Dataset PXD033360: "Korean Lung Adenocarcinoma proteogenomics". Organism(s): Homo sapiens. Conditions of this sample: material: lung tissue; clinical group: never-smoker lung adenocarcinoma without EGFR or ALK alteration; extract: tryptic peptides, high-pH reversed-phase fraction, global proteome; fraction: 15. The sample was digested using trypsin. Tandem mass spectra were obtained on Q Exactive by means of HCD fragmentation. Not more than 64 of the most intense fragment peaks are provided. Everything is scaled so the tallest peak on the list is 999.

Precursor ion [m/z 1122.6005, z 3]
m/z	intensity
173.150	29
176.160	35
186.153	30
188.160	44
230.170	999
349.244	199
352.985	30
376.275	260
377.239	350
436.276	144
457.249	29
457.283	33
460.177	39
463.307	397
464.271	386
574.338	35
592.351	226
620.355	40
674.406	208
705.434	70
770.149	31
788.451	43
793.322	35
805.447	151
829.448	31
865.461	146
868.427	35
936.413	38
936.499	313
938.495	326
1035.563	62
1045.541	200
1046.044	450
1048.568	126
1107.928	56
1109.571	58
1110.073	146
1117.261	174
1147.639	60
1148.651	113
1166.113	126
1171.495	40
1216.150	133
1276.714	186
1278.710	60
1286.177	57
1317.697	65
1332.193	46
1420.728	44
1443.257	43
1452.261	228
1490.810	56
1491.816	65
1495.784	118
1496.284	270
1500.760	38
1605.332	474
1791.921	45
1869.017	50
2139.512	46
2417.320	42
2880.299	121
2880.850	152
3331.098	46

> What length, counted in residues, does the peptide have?
Number of residues: 27.

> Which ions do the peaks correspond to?
230.170 whole tag | 349.244 a1 | 376.275 y1 | 377.239 b1 | 436.276 a2 | 463.307 y2 | 464.271 b2 | 574.338 y3-H2O | 592.351 y3 | 674.406 b4 | 705.434 y4 | 805.447 b5 | 865.461 y5 | 936.499 y6 | 938.495 b16^2 | 1035.563 y7 | 1045.541 b18^2 | 1046.044 b18^2+i | 1048.568 b8 | 1109.571 b19^2 | 1110.073 y18^2 | 1147.639 b9 | 1148.651 y8 | 1166.113 b20^2 | 1276.714 y9 | 1490.810 y11 | 1491.816 y11+i

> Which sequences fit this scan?
(tmt)-FSPLMTAAVLGTRGEDVDQLVAC(cam)IESK(tmt), firm, 99%

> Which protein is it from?
Pyridoxal-dependent decarboxylase domain-containing protein 1 (PDXDC1, Q6P996), residues 459 to 485.

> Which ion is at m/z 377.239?
Identity of m/z 377.239: b1 - the first residue (F), charge 1+.

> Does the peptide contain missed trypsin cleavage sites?
The enzyme failed to cut after R13, giving a count of 1.

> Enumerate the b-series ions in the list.
b1, b2, b4, b5, b8, b9, b16, b18, b19 and b20.